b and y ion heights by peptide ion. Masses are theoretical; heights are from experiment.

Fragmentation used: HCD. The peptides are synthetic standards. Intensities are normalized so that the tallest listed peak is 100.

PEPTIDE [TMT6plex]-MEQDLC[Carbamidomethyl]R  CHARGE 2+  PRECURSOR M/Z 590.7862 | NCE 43
175.119	69	y1
335.150	12	y2
361.211	32	b1
448.234	87	y3
490.253	35	b2
563.261	7	y4
618.312	17	b3
691.319	13	y5
733.339	100	b4
820.362	9	y6
846.423	10	b5

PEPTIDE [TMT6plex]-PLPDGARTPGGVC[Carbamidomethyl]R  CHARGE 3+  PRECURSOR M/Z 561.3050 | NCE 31
175.119	9	y1
323.160	4	y6++
373.684	1	y7++
440.307	8	b2
468.777	7	b7++
515.764	100	y10++
519.301	4	b8++
548.261	2	y5
596.338	1	b10++
621.804	6	y12++
624.849	4	b11++
645.314	12	y6
652.387	46	b4
674.383	10	b12++
678.346	1	y13++
709.408	3	b5
746.361	6	y7
754.398	8	b13++
780.445	2	b6

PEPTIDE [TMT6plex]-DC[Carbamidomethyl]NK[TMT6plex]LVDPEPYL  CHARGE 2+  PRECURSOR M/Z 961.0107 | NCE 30
295.165	5	y2
345.197	3	b1
392.218	17	y3
594.844	9	b6++
618.313	4	y5
652.358	100	b7++
700.884	2	b8++
765.405	18	b9++
813.932	2	b10++
895.463	3	b11++
976.529	1	b4
1089.613	2	b5
1188.681	2	b6
1303.708	9	b7
1529.803	2	b9

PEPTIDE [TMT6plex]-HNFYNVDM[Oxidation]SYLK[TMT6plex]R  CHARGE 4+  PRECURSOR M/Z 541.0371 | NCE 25
175.119	2	y1
241.140	31	b2++
314.674	71	b3++
367.229	17	b1
396.206	19	b4++
448.282	2	y5++
453.227	38	b5++
481.272	26	b2
502.761	10	b6++
511.936	2	y10+++
521.799	14	y6++
560.275	5	b7++
579.313	52	y7++
628.340	33	b3
628.847	43	y8++
685.869	100	y9++
767.400	43	y10++
791.404	5	b4
840.935	2	y11++
905.447	5	b5

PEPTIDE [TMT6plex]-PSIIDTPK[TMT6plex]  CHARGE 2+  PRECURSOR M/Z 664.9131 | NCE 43
327.223	2	b1
376.276	50	y1
414.255	64	b2
473.328	100	y2
527.339	40	b3
574.376	33	y3
640.423	12	b4
689.403	12	y4
755.450	53	b5
802.487	7	y5
856.498	6	b6
1002.603	2	y7

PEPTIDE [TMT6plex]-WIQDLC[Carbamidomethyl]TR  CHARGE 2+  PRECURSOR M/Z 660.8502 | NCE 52
175.119	90	y1
276.167	27	y2
416.250	100	b1
436.197	11	y3
529.334	36	b2
549.281	48	y4
657.392	11	b3
664.308	4	y5
772.419	34	b4
792.367	2	y6
905.451	2	y7

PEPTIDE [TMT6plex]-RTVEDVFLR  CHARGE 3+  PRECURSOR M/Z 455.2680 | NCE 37
175.119	36	y1
193.639	5	b1++
244.163	4	b2++
288.203	9	y2
293.697	1	b3++
358.219	7	b4++
415.732	100	b5++
435.271	26	y3
465.266	21	b6++
534.340	37	y4
538.801	16	b7++
595.343	4	b8++
649.367	23	y5
715.430	1	b4
778.409	16	y6
830.457	23	b5
877.478	5	y7
929.525	10	b6
978.525	7	y8
1076.594	4	b7

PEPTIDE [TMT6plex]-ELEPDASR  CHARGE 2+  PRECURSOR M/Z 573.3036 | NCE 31
175.119	20	y1
262.151	2	y2
333.188	100	y3
359.213	14	b1
472.297	11	b2
545.268	43	y5
601.339	62	b3
674.310	3	y6
787.394	13	y7
813.419	93	b5
884.456	14	b6
971.488	12	b7

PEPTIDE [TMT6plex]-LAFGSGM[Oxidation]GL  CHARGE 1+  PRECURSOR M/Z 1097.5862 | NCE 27
336.159	3	y3
343.254	60	b1
393.180	3	y4
414.291	90	b2
480.212	3	y5
537.234	8	y6
561.360	100	b3
618.381	44	b4
684.302	21	y7
705.413	51	b5
755.339	25	y8
762.435	36	b6
909.470	31	b7

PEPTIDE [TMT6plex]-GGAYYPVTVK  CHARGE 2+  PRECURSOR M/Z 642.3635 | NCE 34
147.113	27	y1
246.181	16	y2
347.229	21	y3
415.250	5	b3
543.350	6	y5
578.314	43	b4
741.377	100	b5
937.498	26	b7
1038.546	16	b8

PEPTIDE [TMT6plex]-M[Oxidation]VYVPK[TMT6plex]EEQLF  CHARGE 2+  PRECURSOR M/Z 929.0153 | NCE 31
166.086	1	y1
377.206	16	b1
476.274	10	b2
596.862	4	b6++
639.337	16	b3
661.383	8	b7++
725.904	15	b8++
738.406	27	b4
789.934	29	b9++
846.476	32	b10++
1022.572	4	y6
1119.625	100	y7
1218.693	18	y8
1381.756	21	y9
1480.825	17	y10